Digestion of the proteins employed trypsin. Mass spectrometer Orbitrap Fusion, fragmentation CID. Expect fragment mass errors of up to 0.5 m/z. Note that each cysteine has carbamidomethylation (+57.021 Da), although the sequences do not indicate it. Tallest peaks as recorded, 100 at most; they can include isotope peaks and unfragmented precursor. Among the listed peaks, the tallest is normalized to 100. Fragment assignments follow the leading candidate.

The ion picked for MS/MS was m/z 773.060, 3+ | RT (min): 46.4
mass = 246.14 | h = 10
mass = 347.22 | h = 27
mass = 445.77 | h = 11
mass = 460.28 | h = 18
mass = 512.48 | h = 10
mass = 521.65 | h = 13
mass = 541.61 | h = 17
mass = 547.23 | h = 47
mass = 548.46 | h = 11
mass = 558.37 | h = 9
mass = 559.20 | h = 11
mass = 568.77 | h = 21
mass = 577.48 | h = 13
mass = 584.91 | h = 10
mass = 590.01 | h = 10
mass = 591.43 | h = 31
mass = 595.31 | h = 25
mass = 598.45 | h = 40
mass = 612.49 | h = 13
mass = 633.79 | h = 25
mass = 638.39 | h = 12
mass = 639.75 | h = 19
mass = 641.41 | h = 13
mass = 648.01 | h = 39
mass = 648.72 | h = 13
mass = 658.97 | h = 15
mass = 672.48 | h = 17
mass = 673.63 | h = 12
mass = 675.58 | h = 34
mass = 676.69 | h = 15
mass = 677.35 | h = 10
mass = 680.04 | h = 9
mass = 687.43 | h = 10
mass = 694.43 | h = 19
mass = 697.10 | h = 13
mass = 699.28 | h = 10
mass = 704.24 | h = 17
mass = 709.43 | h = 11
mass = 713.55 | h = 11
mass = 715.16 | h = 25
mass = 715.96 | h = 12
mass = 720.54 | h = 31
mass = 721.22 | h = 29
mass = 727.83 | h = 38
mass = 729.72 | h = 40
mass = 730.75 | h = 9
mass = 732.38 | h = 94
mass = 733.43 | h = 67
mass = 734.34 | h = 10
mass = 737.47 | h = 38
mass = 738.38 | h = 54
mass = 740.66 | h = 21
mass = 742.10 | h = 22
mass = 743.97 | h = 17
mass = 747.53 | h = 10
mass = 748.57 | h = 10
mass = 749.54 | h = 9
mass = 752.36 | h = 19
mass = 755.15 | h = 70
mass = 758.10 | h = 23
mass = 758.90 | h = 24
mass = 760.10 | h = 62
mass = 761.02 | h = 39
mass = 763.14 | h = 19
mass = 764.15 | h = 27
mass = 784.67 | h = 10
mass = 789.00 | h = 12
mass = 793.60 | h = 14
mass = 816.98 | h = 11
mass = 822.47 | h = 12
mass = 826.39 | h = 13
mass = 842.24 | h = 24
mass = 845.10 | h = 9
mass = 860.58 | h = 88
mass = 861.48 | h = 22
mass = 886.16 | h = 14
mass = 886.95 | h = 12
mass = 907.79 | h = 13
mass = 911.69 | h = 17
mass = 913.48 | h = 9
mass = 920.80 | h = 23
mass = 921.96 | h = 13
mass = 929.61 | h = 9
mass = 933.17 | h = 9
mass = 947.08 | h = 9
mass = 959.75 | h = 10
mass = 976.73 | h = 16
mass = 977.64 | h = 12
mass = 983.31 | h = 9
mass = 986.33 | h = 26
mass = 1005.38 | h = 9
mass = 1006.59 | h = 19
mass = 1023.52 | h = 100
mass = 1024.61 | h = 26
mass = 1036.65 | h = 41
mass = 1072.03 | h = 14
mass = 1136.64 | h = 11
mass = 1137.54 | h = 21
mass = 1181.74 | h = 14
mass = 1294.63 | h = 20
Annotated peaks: 1023.52: y9, 732.38: y7, 860.58: y8, 547.23: y5, 1036.65: b19 2+, 729.72: b13 2+, 648.01: b12 2+, 675.58: y6, 720.54: b13-H2O 2+, 591.43: b11 2+, 347.22: y3, 1024.61: y9 iso1, 861.48: y8 iso1, 568.77: y10 2+, 1294.63: b12, 460.28: y4, 676.69: y6 iso1, 1072.03: b20 2+, 886.16: b16 2+, 793.60: b14 2+, 1136.64: y10, 246.14: y2, 929.61: b17 2+
Best candidate: INHTGEVCAQALYQGQSLTAR (confidence 0.99)
Modifications: only the fixed ones
Observed mass: 2316.158 Da